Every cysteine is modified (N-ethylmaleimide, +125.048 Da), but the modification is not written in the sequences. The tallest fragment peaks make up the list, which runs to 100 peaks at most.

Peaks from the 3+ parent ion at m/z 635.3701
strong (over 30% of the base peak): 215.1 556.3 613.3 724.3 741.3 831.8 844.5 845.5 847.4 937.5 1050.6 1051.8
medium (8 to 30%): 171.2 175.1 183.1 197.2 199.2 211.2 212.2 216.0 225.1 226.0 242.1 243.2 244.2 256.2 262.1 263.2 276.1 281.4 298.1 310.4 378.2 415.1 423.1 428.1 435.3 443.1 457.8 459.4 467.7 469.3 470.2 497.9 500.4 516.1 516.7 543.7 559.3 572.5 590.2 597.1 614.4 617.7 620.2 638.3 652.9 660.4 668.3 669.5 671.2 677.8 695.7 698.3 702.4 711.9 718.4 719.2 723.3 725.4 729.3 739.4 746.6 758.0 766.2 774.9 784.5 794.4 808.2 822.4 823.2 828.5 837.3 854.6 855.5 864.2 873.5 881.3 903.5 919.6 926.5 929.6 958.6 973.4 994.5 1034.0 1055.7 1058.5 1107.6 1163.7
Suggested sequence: (+42.01)-TVLQRPLSLIQGPPGTGK
Chance of being right: 75%
Could also be: something else (confidence 25%)
Annotated peaks: y16 2+ 831.8 | b9 1050.6 | a2 215.1 | y8 741.3 | y7 613.3 | b8 937.5 | y6 556.3 | b9 isotope 1051.8 | y8-NH3 724.3 | y17 2+ 881.3 | y15 2+ 774.9 | y8-H2O or b13 2+ 723.3 | b2-H2O 225.1 | b2 243.2 | b10 1163.7 | y8-NH3 isotope 725.4 | b8 2+ 469.3

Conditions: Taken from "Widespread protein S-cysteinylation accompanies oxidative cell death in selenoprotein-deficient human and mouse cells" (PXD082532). Species listed for the study: Homo sapiens and Mus musculus. Sample conditions: extract: in-gel tryptic digest. Peptides were generated by digestion with trypsin. Fragmentation: HCD; instrument: Orbitrap Fusion Lumos. Fragment m/z values are accurate only to about 0.5.